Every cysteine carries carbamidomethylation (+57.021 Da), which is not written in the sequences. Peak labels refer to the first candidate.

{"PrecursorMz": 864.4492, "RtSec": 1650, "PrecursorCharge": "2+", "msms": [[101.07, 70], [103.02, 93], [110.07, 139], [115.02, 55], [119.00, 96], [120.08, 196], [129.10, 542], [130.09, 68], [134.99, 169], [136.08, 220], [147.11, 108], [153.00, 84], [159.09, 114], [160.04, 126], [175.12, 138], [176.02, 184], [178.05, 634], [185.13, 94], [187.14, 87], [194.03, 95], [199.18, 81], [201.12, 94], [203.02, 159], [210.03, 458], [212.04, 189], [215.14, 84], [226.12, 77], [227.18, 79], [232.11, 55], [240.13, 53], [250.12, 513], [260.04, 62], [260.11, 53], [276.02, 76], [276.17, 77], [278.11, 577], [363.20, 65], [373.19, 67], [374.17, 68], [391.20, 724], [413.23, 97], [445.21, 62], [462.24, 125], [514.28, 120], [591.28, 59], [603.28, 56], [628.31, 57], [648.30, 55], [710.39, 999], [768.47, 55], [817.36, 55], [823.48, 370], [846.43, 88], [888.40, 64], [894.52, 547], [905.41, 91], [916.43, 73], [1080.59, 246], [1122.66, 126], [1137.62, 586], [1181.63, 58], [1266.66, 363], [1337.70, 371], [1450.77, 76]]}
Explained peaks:
110.07 H immonium
136.08 Y immonium
159.09 W immonium
175.12 y1
185.13 internal LA
201.12 internal VT
250.12 a2
276.17 y2
278.11 b2
363.20 a3
373.19 b3-18
374.17 b3-17
391.20 b3
413.23 y3
445.21 b4-17
462.24 b4
514.28 y4
648.30 b6
710.39 y6
817.36 b7-17
823.48 y7
894.52 y8
905.41 b8
1080.59 y9
1137.62 y10
1266.66 y11
1337.70 y12
1450.77 y13
Potential peptides:
- NYLAEGWALPVTHTR (firm, 99%)
PTMs: none; Molecular formula: C79H118N22O22; Calculated mass: 1726.8791 Da; Intensity explained: 60%; Cleavages seen: 12 of 14; Source protein: Trafficking protein particle complex subunit 10 (Trappc10, Q3TLI0); Residues: 508-522; Species: Mus musculus; Precursor neutral mass: 1726.884 Da; Order not shown by the fragments: N1-Y2, P10-V11

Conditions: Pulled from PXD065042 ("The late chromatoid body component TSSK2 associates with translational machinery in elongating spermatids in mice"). The sample was sourced from Mus musculus. Recorded for this sample: strain: C57BL/6; material: testis lysate; treatment: anti-TSSK2 immunoprecipitation; extract: co-immunoprecipitation on Protein G beads. Enzymatic digestion was performed using trypsin. Mass spectrometer: Q Exactive HF. Fragmentation method: HCD.